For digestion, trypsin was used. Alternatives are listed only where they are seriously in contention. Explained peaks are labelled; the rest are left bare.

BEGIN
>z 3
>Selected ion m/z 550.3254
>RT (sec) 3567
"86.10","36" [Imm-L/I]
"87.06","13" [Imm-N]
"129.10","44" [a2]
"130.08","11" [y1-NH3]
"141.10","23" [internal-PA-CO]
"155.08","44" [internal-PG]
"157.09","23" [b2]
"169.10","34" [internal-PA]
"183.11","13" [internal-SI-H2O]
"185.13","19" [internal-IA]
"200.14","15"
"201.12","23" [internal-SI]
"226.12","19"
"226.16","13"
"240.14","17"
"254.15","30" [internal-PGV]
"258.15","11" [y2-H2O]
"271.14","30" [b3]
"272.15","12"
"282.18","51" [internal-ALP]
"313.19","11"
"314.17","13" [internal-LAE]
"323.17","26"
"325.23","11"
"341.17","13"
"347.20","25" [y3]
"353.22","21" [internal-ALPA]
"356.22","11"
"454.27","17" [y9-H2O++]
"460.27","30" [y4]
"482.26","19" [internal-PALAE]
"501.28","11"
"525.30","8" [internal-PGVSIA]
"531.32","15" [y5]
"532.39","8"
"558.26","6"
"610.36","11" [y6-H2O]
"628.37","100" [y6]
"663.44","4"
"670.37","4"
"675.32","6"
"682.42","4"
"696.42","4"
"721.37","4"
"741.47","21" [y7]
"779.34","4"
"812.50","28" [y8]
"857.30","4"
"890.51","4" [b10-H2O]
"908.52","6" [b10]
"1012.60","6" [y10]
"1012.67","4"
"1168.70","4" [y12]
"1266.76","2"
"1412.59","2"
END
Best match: GVNLPGVSIALPALAEK
Estimated probability: 99%
Modifications: none
Theoretical neutral mass: 1647.9560 Da
Precursor error: -1.0 ppm
Explained intensity: 77%
Cleavages seen: 10 of 16
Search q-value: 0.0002